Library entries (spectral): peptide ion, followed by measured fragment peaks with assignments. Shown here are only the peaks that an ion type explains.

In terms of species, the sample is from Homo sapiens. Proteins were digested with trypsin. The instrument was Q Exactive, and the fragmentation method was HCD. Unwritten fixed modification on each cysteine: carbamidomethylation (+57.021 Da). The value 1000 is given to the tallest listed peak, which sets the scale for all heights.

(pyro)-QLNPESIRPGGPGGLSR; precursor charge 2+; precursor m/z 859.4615
[171.114, 217] = int(GL)|[175.120, 605] = y1|[197.129, 71] = a2|[199.109, 276] = int(PE-CO)|[227.103, 145] = int(PE)
[245.126, 108] = y2-NH3|[296.125, 113] = int(PES-H2O)|[314.136, 107] = int(PES)|[339.167, 136] = b3|[436.218, 60] = b4
[533.811, 76] = y11²⁺|[565.268, 106] = b5|[577.329, 686] = y12²⁺|[586.327, 75] = y6|[634.287, 111] = b6-H2O
[643.351, 57] = y7|[681.866, 347] = y14-NH3²⁺|[690.377, 302] = y14²⁺|[738.887, 152] = y15-NH3²⁺|[747.396, 142] = y15²⁺
[780.417, 128] = y9-NH3|[797.432, 1000] = y9|[850.452, 707] = precursor-H2O²⁺|[893.489, 63] = a8|[921.485, 469] = b8
[936.509, 359] = y10-NH3|[1049.591, 142] = y11-NH3|[1132.583, 68] = b11|[1136.628, 213] = y12-NH3|[1265.671, 60] = y13-NH3
[1343.679, 57] = b14|[1362.716, 111] = y14-NH3|[1456.747, 61] = b15|[1457.757, 86] = b15 isotope|[1515.798, 70] = a16
[1543.795, 195] = b16
Assignment confidence: high, 99%

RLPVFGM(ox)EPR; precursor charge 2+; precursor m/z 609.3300
[157.110, 40] = y1-H2O|[175.121, 47] = y1|[242.200, 11] = a2|[255.146, 48] = y2-NH3|[270.195, 22] = b2
[272.173, 338] = y2|[577.331, 1000] = precursor-CH4SO²⁺|[600.325, 21] = precursor-H2O²⁺|[600.825, 46] = precursor-NH3²⁺|[688.349, 14] = y6-CH4SO
[752.340, 11] = y6|[882.489, 159] = b8-CH4SO|[884.477, 51] = y8-CH4SO|[918.491, 22] = a8|[946.491, 91] = b8
[948.475, 43] = y8|[997.561, 29] = y9-CH4SO|[1061.559, 22] = y9
Assignment confidence: high, 99%